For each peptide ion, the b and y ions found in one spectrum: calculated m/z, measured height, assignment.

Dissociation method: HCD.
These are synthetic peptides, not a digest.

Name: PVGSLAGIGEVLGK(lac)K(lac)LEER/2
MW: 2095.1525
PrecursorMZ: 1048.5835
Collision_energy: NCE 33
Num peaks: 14
175.119 999 y1
197.128 225 b2
254.150 306 b3
304.162 105 y2
341.182 154 b4
525.303 496 b6
546.288 117 y4
695.409 77 b8
946.520 101 y6
1003.542 143 y7
1116.626 85 y8
1401.758 363 y11
1571.864 474 y13
1642.901 133 y14

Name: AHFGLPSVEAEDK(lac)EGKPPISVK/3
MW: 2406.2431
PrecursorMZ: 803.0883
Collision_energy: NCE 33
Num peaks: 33
147.113 153 y1
209.103 900 b2
246.181 44 y2
333.213 143 y3
356.172 259 b3
413.193 246 b4
526.277 284 b5
543.350 93 y5
577.843 68 y10++
623.330 34 b6
635.356 24 y11++
640.403 999 y6
710.362 36 b7
735.396 23 y13++
768.498 34 y7
799.917 31 y14++
809.430 62 b8
825.519 210 y8
849.451 23 y15++
892.967 35 y16++
938.473 72 b9
941.494 360 y17++
954.562 146 y9
1009.510 41 b10
1026.547 64 y19++
1100.081 52 y20++
1138.553 42 b11
1154.678 80 y10
1253.580 72 b12
1269.705 129 y11
1398.747 80 y12
1469.785 129 y13
1598.827 71 y14

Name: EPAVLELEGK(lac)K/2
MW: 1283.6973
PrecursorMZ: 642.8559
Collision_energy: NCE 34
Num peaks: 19
147.113 67 y1
227.103 27 b2
298.140 48 b3
347.229 103 y2
397.208 30 b4
404.250 344 y3
444.755 12 y7++
510.292 26 b5
533.293 212 y4
578.335 28 y10++
639.335 9 b6
646.377 376 y5
752.419 9 b7
775.420 570 y6
888.504 999 y7
938.483 3 b9
987.572 165 y8
1058.609 188 y9
1155.662 8 y10

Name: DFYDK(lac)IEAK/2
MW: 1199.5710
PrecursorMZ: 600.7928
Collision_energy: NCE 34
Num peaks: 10
147.113 310 y1
218.150 391 y2
263.103 309 b2
347.193 311 y3
426.166 44 b3
460.277 251 y4
469.745 60 y7++
660.393 418 y5
775.420 919 y6
938.483 999 y7

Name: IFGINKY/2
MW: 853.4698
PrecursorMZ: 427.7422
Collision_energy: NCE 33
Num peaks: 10
182.081 114 y1
261.160 321 b2
310.176 939 y2
318.181 398 b3
424.219 676 y3
431.265 93 b4
537.303 136 y4
545.308 71 b5
594.325 999 y5
741.393 629 y6